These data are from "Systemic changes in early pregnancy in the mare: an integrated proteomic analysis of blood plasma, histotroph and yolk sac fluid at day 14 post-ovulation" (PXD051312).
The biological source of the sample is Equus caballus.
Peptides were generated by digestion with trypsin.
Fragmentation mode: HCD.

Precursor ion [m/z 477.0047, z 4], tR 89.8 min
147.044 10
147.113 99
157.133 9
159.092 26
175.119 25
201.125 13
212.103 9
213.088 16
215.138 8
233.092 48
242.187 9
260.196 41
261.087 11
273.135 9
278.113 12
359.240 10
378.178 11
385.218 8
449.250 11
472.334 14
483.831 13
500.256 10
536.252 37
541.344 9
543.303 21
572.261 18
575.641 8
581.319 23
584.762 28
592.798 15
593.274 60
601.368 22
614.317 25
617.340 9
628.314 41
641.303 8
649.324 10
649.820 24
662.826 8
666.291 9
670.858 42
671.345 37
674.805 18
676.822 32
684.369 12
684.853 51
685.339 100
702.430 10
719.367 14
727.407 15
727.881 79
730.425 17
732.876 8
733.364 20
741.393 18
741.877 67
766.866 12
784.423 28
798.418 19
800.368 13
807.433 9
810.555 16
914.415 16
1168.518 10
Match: YNWRDNLDRDIALLK
Match probability: 0.90
Mods: none
Theoretical neutral mass: 1903.9904 Da
Cleavages seen: 6 of 14
Protein's organism: Equus caballus
Order taken from the database: W3-D10, I11-A12
Matched peaks: y1+ 147.113, imm W 159.092, y2-H2O+ 242.187, y2+ 260.196, b2-NH3+ 261.087, b2+ 278.113, y13+++ 543.303, y14+++ 581.319, b10-NH3++ 666.291, b10++ 674.805, b12++ 766.866